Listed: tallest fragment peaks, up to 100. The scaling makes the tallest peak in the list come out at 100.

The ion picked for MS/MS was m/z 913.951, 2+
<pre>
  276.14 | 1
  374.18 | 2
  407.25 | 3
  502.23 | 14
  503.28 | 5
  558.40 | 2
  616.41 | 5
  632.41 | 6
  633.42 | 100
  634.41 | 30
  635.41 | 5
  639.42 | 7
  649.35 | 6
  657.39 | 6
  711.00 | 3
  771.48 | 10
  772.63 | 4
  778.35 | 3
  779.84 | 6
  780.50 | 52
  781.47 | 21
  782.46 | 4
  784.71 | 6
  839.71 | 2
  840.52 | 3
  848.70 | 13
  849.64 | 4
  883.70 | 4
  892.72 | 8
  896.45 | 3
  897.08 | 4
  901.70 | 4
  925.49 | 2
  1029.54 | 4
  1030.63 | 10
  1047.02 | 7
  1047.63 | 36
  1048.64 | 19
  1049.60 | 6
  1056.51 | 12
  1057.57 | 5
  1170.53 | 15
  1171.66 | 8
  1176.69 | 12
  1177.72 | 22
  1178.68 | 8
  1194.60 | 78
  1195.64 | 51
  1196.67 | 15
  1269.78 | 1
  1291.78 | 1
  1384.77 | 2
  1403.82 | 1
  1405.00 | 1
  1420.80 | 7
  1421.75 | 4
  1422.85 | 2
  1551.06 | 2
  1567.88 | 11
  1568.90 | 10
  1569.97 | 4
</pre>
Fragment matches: {"y3 +FQL": 407.25, "y5 +PE": 633.42, "y6 +F": 780.50, "y8 +FE": 1056.51, "y9 +N": 1170.53, "y11 +DV": 1384.77, "b5": 558.40, "b6 +V": 657.39, "b7 +N": 771.48, "b9 +FE": 1047.63, "b10 +F": 1194.60, "b11 +P": 1291.78, "b12 +E": 1420.80, "b12(2+)": 711.00, "b13 +F": 1567.88, "y5-NH3": 616.41, "b6-H2O": 639.42, "b9-H2O": 1029.54, "b9-NH3": 1030.63, "b10-H2O": 1176.69, "b10-NH3": 1177.72, "b12-NH3": 1403.82, "b14(2+) or y14-H2O(2+)": 848.70, "y5 isotope": 634.41, "b7 isotope": 772.63, "y6 isotope": 781.47, "b9 isotope": 1048.64, "y8 isotope": 1057.57, "y9 isotope": 1171.66, "b10-NH3 isotope": 1178.68, "b10 isotope": 1195.64, "b12-NH3 isotope": 1405.00, "b12 isotope": 1421.75, "b13 isotope": 1568.90}
Peptide call: LTGK(carb)DVNFEFPEFQL - 80%; or (carb)-LTGKDVNFEFPEFQL - 10%
These differ only in where the modification sits.
Organism: Homo sapiens | Measured neutral mass: 1825.887 Da

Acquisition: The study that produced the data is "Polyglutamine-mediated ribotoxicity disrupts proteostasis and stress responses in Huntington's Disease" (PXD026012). The study's record names Homo sapiens and Mus musculus. Recorded for this sample: method: CID, ion trap MS/MS peak list (MaxQuant). Proteins were proteolysed with trypsin. Low-resolution MS/MS; allow 0.5 m/z on fragment masses.